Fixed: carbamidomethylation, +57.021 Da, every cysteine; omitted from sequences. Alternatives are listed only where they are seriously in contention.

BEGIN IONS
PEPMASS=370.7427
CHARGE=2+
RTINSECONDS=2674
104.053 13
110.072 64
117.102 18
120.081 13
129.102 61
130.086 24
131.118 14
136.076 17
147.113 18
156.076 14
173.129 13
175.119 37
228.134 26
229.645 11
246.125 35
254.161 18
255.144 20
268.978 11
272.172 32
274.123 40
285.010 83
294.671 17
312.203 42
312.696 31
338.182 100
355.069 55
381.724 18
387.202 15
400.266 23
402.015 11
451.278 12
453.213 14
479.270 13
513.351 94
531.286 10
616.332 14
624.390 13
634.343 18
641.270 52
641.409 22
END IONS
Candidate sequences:
  VGALKPR (0.98)
PTMs: none
Calculated mass: 739.4705 Da
Matched intensity: 31%
Neutral mass: 739.471 Da
Peptide ends: one end was not made by the enzyme
Order taken from the database: G2-A3
Labelled peaks:
- 129.102: a2
- 175.119: y1
- 228.134: b3
- 254.161: y2-H2O
- 255.144: y2-NH3
- 272.172: y2
- 312.696: y6-NH3(2+)
- 400.266: y3
- 513.351: y4
- 641.409: y6

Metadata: The analysed material came from Sus scrofa domesticus. For digestion, trypsin was used. Recorded with HCD fragmentation (instrument: Q Exactive HF).